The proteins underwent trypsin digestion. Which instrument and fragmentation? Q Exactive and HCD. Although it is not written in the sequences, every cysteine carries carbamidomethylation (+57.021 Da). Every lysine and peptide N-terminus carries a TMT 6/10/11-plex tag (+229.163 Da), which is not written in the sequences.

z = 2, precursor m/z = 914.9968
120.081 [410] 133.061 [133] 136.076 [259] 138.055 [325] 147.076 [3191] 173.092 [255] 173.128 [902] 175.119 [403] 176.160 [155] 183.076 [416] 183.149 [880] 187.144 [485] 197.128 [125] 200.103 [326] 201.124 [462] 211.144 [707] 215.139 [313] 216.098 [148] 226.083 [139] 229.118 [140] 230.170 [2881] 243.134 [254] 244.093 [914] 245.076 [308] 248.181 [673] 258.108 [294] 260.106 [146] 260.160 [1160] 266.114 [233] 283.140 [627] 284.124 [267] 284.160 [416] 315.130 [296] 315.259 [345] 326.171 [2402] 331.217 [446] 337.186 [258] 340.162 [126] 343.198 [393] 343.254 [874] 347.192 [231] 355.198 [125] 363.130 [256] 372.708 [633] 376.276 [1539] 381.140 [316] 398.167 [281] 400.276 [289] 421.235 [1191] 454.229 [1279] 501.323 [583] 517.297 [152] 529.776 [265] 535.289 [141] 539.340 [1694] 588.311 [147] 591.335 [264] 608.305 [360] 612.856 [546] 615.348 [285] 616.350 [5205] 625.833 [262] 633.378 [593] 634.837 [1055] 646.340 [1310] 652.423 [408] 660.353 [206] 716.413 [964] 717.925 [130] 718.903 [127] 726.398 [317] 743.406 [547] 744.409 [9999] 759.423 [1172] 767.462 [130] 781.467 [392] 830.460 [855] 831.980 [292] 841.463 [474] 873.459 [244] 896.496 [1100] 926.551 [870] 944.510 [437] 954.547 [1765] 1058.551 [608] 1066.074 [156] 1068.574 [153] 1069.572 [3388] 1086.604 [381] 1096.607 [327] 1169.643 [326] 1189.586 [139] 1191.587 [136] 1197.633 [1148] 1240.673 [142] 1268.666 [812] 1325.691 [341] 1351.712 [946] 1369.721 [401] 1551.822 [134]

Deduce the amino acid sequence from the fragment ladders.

At charge 2+, a precursor m/z of 914.9968 gives a neutral mass of 1827.979 Da.

Beginning at water plus a proton (19.018), read the y ions from the C-terminus:
y1 147.076: +128.058 = Q
y2 260.160: +113.084 = L/I
y3 347.192: +87.032 = S
Between the last y ion and the whole peptide (MH+): 1481.79 = a stretch of undetermined residues

b ladder, read from the N-terminal end, beginning with a proton (1.007):
b1 343.254: +342.247 = L/I with the terminal +229.16
b2 400.276: +57.022 = G
b3 501.323: +101.047 = T
b4 616.350: +115.027 = D
b5 744.409: +128.059 = Q
b6 841.463: +97.054 = P
b7 954.547: +113.084 = L/I
b8 1069.572: +115.025 = D
b9 1197.633: +128.061 = Q
b10 1268.666: +71.033 = A
b11 1369.721: +101.055 = T

Between the cleavages of b 1369.721 and y 347.192, by the precursor mass: 113.08 = L/I

Assigned peptide LGTDQPLDQATISLQ, theoretical mass 1827.978 Da. The mass differences alone cannot distinguish L from I.

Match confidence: confident
Peak labels: 147.076: y(1); 260.160: y(2); 347.192: y(3); 343.254: b(1); 400.276: b(2); 501.323: b(3); 616.350: b(4); 744.409: b(5); 841.463: b(6); 954.547: b(7); 1069.572: b(8); 1197.633: b(9); 1268.666: b(10); 1369.721: b(11); 243.134: y(2)-NH3; 726.398: b(5)-H2O; 1351.712: b(11)-H2O; 1551.822: b(13)-H2O; 315.259: a(1); 716.413: a(5); 926.551: a(7); 1169.643: a(9); 1240.673: a(10); 173.092: internal AT; 173.128: internal IS-CO; 183.149: internal PL-CO; 187.144: internal TI-CO; 197.128: internal TI-H2O; 200.103: internal QA; 201.124: internal IS; 211.144: internal PL; 215.139: internal TI; 216.098: internal DQ-CO; 229.118: internal LD; 244.093: internal DQ; 315.130: internal DQA; 326.171: internal PLD; 454.229: internal DQPL; 230.170: cleaved tag